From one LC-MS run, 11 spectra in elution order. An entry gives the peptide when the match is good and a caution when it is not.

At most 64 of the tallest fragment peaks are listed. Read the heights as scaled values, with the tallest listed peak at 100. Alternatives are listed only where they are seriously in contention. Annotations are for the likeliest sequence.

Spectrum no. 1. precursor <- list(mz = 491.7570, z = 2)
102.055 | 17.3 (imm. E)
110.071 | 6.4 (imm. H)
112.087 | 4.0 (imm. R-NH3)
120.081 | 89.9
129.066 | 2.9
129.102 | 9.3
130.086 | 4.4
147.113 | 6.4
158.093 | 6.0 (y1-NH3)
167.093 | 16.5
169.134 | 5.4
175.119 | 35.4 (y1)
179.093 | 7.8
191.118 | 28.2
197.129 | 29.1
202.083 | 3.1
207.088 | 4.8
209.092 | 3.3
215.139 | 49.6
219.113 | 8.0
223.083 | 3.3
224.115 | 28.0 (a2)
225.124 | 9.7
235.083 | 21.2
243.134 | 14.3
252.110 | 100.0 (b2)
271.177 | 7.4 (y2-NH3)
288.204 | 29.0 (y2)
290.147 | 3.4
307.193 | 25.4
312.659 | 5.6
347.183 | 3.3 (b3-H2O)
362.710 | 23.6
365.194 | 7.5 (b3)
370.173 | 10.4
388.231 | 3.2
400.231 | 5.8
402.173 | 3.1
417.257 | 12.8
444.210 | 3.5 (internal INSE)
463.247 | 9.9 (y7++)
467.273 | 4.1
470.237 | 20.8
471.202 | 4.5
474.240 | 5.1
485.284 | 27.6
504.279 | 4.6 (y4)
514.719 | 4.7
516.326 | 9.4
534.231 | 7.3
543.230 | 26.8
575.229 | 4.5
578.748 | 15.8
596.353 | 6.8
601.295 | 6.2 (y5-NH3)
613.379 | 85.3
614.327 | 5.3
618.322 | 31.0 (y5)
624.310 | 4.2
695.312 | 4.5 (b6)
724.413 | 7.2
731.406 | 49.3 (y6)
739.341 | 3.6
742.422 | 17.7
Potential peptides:
1) GH[+57.0215]INSEIR 75%
Observed mass: 981.499 Da

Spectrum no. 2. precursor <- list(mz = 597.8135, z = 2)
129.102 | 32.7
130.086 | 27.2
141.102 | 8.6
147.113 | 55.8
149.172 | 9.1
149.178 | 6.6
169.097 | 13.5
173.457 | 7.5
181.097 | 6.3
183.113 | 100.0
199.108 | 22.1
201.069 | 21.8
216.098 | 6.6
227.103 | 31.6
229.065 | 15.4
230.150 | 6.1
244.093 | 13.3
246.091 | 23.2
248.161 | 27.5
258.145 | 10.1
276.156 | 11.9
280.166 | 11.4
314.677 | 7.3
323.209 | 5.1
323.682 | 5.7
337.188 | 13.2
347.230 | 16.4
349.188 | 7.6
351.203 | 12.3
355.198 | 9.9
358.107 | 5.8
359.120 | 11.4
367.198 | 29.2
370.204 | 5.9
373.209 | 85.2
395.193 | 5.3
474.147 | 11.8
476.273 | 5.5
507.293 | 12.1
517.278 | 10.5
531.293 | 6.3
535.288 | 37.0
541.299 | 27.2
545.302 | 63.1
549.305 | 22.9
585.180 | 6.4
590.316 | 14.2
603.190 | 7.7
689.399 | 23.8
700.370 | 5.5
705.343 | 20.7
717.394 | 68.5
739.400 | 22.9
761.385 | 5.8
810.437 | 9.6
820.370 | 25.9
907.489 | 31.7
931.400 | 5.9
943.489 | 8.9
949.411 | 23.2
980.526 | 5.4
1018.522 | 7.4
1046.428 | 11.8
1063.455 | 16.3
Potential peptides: no reliable match
Observed mass: 1193.612 Da

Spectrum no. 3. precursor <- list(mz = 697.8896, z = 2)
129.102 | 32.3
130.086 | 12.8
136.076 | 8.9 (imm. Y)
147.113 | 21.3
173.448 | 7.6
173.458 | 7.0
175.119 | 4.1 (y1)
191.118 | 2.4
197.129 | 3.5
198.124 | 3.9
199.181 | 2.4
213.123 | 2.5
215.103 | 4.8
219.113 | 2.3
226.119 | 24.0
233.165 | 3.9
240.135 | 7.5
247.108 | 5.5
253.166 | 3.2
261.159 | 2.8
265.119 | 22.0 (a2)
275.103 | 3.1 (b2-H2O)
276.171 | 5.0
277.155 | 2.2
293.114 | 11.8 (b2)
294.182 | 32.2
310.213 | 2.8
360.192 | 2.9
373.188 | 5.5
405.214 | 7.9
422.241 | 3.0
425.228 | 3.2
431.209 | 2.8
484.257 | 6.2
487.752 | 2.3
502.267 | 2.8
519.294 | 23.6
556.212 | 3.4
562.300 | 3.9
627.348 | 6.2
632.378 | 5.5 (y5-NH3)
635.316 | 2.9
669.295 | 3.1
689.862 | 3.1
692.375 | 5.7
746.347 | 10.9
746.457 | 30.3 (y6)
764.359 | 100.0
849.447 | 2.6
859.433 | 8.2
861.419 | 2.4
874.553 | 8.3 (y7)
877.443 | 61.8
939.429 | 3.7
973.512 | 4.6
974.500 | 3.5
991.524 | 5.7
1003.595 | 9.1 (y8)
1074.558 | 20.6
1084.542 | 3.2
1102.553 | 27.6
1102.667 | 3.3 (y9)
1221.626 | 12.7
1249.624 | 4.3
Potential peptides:
1) EYVEKPVIVYR 75%
Observed mass: 1393.765 Da

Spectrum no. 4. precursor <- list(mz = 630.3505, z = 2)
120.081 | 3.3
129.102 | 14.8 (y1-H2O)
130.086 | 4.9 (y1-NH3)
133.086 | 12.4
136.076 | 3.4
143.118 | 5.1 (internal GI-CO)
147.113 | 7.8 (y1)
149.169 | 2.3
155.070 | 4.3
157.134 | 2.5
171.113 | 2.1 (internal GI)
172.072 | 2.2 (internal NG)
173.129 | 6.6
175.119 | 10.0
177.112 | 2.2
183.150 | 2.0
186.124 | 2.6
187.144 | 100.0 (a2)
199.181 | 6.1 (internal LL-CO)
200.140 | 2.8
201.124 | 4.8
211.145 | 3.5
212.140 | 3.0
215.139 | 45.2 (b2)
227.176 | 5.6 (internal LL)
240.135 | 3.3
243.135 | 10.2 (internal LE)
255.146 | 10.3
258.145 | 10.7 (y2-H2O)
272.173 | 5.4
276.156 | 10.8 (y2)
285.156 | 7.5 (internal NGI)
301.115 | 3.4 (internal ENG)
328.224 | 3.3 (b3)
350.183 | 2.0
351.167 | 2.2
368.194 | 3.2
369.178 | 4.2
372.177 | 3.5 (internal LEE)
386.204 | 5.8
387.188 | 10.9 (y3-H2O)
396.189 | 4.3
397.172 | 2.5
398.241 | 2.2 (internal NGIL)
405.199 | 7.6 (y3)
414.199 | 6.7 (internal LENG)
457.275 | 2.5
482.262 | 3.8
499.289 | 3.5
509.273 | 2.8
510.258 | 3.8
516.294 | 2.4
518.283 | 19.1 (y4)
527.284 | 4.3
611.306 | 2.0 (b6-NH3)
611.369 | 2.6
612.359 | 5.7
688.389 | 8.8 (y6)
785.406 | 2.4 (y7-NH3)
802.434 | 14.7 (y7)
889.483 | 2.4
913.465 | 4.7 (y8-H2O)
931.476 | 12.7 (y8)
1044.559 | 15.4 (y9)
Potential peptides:
1) TLLENGILEEK selected as M+1 99%
Bond coverage: 8 of 10
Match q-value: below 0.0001
Observed mass: 1258.686 Da (M+1 peak)

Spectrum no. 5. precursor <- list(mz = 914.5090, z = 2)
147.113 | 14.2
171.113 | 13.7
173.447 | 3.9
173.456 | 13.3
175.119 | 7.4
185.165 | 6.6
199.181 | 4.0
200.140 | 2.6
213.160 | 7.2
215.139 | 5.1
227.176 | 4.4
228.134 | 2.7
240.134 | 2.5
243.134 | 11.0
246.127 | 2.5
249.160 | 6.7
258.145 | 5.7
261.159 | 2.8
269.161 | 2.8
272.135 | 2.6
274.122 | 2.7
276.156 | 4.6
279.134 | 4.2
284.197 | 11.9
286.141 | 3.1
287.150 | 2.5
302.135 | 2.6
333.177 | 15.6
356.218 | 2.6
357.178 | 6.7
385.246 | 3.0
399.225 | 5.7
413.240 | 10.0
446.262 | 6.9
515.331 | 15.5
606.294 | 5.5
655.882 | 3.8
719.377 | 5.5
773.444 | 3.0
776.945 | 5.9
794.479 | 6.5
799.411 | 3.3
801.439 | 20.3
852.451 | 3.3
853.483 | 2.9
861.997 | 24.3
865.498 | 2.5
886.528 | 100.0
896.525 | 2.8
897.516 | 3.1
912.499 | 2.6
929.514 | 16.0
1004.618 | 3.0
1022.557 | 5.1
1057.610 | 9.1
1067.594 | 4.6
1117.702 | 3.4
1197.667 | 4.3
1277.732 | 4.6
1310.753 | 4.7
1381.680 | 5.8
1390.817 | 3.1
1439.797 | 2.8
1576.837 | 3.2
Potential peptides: no peptide assigned
Observed mass: 1827.003 Da

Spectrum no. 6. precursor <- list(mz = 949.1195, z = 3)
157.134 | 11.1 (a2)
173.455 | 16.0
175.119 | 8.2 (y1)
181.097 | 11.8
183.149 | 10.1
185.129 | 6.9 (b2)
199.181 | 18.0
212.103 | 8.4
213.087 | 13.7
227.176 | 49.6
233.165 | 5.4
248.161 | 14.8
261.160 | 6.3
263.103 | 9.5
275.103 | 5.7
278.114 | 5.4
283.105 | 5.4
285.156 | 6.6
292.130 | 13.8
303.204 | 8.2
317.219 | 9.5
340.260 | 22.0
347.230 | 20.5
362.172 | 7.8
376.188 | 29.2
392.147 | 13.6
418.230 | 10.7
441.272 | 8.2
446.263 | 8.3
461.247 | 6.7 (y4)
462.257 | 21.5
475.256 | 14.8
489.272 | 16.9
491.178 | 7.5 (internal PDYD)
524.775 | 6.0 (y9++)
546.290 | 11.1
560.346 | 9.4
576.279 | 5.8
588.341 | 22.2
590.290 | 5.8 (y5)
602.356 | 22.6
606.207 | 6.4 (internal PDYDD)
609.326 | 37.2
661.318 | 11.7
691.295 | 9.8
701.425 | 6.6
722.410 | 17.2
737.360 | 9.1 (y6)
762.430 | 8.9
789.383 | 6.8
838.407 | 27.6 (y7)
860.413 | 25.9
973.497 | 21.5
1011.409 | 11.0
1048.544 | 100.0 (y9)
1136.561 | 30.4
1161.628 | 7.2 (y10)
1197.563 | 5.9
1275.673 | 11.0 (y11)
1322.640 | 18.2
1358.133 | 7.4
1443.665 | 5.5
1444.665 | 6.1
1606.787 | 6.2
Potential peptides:
1) IAPDYDDKYNPNYNLPITFEQASR selected as M+1 50%
2) IAPDYDDKYN[+0.9840]PNYNLPITFEQASR 20%
3) IAPDYDDKYNPN[+0.9840]YNLPITFEQASR 15%
The 1 Da shift has two readings: isotope or deamidation.
Observed mass: 2844.337 Da (M+1 peak)

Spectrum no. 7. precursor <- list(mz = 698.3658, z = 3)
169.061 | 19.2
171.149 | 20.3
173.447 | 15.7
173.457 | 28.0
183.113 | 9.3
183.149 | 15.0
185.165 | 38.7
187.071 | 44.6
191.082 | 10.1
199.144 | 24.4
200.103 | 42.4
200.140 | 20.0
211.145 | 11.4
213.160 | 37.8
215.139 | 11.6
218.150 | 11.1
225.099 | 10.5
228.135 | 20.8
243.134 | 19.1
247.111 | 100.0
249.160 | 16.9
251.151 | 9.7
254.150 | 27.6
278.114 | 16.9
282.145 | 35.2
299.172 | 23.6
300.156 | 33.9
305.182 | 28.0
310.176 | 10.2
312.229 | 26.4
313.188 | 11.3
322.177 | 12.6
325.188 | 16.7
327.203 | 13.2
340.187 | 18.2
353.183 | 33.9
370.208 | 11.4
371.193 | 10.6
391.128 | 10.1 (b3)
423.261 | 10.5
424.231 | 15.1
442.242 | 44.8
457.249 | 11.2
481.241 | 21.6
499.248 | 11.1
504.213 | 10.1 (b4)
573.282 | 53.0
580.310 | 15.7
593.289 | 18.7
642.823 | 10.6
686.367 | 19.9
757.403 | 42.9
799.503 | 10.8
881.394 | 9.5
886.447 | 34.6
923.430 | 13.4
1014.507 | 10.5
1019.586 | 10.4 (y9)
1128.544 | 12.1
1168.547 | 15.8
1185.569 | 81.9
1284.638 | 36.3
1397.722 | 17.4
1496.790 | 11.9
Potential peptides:
1) M[+15.9949]ENLIANDGVGEIAFLNKK selected as M+1 25%
Observed mass: 2092.076 Da (M+1 peak)

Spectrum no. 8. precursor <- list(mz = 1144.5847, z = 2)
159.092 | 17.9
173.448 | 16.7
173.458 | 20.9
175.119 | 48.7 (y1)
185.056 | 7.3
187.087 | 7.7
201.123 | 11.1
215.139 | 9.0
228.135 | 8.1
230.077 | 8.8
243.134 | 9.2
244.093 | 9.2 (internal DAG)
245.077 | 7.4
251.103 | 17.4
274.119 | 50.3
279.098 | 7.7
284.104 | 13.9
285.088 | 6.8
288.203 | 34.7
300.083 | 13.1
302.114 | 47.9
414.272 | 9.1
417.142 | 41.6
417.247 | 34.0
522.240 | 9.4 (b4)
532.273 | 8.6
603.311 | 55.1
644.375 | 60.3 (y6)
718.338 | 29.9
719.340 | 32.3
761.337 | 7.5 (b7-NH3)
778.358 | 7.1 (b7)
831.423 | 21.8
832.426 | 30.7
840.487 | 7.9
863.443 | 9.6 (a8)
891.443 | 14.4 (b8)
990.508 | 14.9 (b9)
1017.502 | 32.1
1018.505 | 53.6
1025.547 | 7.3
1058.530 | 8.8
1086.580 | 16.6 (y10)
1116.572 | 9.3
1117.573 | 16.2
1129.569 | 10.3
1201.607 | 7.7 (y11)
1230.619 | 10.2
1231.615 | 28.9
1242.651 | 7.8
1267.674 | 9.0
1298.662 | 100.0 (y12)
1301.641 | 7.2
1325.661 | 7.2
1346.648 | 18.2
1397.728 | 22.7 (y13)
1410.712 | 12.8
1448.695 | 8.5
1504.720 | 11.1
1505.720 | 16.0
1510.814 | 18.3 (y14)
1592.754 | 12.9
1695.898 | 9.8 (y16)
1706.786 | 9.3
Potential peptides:
1) KFMDAGQLVPDEVVN[+0.9840]GLVAER 90%
Mass error: +1.3 ppm
Bond coverage: 9 of 20
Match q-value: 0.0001
Observed mass: 2287.155 Da

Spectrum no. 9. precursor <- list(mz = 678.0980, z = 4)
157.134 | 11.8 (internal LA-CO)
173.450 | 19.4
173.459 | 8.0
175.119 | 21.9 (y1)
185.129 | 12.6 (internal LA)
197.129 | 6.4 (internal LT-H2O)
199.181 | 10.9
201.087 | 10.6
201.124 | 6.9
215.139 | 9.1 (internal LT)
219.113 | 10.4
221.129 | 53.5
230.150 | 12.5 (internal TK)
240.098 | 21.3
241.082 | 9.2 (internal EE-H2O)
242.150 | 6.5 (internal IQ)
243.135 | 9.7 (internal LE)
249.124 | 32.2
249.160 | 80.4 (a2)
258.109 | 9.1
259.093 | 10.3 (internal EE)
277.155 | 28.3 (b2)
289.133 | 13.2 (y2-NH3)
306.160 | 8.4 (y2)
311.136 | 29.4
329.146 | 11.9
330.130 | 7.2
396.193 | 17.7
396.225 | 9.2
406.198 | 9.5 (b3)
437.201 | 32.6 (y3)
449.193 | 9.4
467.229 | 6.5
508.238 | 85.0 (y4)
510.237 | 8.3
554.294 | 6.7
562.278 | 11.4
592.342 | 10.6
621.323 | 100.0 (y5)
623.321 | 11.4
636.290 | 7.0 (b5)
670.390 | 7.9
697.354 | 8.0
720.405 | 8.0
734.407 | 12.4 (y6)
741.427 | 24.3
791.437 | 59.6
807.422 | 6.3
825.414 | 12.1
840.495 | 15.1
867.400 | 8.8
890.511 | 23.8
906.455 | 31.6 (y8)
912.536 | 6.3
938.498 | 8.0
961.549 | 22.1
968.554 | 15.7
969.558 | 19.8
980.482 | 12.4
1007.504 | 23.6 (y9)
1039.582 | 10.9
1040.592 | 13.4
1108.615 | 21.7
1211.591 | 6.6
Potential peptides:
1) YLEETKPGKN[+0.9840]GEIQLTDGILAMMR selected as M+1 80%
2) YLEETKPGKNGEIQ[+0.9840]LTDGILAMMR selected as M+1 5%
Observed mass: 2708.363 Da (M+1 peak)

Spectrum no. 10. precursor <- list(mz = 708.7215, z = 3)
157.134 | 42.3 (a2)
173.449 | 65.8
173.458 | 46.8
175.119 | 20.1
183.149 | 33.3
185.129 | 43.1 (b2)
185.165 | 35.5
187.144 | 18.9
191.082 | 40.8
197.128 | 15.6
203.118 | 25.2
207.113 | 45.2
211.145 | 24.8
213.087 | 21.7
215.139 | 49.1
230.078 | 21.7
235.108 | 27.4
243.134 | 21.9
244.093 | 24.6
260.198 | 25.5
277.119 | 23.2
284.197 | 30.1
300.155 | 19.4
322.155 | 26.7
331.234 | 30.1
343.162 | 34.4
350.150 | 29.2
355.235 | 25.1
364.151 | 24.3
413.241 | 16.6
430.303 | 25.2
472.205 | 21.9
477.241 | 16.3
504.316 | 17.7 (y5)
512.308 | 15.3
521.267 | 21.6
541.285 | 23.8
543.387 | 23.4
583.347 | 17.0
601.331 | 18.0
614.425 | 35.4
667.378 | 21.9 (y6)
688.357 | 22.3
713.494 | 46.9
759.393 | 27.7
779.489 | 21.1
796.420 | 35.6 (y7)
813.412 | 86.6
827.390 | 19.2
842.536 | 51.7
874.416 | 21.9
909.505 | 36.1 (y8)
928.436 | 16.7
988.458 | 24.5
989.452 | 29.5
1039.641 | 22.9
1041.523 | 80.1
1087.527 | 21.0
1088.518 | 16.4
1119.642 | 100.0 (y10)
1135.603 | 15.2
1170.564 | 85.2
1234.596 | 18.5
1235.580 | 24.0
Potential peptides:
1) IASFEINDIPLIEYAASKK selected as M+2 90%
Bond coverage: 6 of 18
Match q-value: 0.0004
Observed mass: 2123.143 Da (M+2 peak)

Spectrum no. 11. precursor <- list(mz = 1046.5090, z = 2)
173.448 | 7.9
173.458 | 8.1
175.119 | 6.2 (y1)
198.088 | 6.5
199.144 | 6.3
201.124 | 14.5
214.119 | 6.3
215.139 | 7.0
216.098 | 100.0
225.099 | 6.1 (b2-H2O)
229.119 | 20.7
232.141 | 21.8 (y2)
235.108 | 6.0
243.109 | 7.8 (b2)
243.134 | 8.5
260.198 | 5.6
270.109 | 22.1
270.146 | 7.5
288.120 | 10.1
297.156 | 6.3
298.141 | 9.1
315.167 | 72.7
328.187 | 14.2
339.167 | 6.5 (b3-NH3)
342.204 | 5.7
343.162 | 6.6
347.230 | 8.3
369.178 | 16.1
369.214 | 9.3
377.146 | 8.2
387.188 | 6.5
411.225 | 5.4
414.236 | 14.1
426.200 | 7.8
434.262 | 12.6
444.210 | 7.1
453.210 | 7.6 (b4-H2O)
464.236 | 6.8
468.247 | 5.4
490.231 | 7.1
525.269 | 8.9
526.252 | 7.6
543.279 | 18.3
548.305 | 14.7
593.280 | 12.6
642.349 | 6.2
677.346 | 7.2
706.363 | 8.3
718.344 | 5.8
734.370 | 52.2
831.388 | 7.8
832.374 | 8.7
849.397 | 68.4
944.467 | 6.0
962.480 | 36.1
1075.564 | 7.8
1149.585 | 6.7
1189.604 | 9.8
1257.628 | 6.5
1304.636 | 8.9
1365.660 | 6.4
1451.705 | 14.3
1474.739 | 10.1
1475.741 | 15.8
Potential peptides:
1) QNIDFPEALNVENFLDGR selected as M+1 10%
2) QNIDFPEALN[+0.9840]VENFLDGR 10%
3) QNIDFPEALNVEN[+0.9840]FLDGR 10%
Observed mass: 2091.003 Da (M+1 peak)

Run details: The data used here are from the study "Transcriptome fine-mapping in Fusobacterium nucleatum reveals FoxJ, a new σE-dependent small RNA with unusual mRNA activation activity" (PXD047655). Derived from Fusobacterium nucleatum subsp. nucleatum ATCC 23726. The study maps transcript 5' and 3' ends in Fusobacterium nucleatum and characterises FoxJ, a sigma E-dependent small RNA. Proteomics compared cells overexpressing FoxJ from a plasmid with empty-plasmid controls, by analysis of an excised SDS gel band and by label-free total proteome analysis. Experimental condition: strain: ATCC 23726; material: cells; genome: NZ_CP028109.1. The protease here was trypsin. The peptide ions were fragmented by HCD; the mass spectrometer was Orbitrap Fusion.